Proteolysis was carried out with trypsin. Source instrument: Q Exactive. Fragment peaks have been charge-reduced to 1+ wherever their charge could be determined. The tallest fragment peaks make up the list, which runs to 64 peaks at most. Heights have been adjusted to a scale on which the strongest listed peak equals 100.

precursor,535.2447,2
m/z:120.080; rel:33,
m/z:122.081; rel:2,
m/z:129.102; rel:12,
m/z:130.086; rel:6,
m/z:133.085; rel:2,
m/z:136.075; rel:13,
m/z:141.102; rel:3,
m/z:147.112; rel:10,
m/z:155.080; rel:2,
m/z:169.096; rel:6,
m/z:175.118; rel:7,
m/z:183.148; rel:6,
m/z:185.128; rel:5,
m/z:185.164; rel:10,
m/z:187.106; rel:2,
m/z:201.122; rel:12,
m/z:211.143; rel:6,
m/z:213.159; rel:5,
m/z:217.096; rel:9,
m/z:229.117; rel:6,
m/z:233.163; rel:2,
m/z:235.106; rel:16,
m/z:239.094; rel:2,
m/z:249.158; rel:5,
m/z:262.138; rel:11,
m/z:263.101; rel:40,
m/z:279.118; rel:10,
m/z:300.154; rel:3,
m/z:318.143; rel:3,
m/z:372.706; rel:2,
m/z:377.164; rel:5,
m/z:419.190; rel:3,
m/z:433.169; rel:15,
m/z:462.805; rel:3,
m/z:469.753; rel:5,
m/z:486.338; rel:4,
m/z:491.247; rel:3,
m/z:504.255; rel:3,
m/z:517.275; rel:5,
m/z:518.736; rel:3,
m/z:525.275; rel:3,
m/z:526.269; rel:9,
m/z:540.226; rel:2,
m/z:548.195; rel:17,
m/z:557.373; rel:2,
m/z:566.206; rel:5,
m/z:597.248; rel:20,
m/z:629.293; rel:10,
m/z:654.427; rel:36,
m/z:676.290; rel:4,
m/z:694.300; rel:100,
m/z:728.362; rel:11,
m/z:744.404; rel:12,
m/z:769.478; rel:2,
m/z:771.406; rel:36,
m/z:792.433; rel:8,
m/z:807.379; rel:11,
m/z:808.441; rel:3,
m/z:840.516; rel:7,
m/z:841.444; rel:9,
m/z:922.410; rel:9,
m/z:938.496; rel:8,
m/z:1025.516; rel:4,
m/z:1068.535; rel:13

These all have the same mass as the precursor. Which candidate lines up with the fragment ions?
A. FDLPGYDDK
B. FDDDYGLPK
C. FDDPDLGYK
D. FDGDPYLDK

Choose A, FDLPGYDDK. Totals of matched b and y ions: 9 for A, 4 for B, 4 for C and 5 for D.

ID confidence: high, 99%
Peak assignments:
immonium F 120.080
y1-H2O 129.102
y1-NH3 130.086
immonium Y 136.075
y1 147.112
int(PG) 155.080
int(LP-CO) 183.148
int(DL-CO) 201.122
int(LP) 211.143
int(DL) 229.117
a2 235.106
y2 262.138
b2 263.101
int(PGY) 318.143
y3 377.164
int(PGYD) 433.169
y4 540.226
int(PGYDD) 548.195
y5 597.248
y6-H2O 676.290
y6 694.300
y7 807.379
y8 922.410